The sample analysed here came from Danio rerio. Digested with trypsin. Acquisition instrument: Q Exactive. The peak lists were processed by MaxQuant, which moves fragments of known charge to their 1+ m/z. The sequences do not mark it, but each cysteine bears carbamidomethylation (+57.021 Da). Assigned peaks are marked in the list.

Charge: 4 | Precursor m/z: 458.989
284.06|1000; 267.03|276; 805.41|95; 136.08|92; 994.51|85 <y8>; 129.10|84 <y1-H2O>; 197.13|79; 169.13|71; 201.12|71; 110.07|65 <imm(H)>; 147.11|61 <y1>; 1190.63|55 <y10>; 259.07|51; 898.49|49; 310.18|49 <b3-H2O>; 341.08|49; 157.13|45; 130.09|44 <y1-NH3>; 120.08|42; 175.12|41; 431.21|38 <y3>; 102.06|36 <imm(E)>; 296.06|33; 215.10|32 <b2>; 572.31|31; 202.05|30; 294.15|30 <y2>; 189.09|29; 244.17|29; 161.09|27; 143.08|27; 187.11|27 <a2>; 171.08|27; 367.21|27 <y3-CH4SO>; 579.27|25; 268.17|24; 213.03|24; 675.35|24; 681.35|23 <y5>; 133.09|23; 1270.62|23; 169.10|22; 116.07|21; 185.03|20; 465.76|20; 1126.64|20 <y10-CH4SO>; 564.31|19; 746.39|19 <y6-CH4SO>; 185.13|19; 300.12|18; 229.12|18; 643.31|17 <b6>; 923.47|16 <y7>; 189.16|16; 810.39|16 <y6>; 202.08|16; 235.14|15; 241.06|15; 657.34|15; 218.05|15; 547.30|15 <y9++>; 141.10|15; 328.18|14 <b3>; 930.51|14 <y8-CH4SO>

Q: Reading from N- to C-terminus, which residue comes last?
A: The residue is lysine (K).

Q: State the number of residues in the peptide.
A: Length: 16 residues.

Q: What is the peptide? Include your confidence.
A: {"VDLSNNPVAIEHIHM[Oxidation]K": "99%"}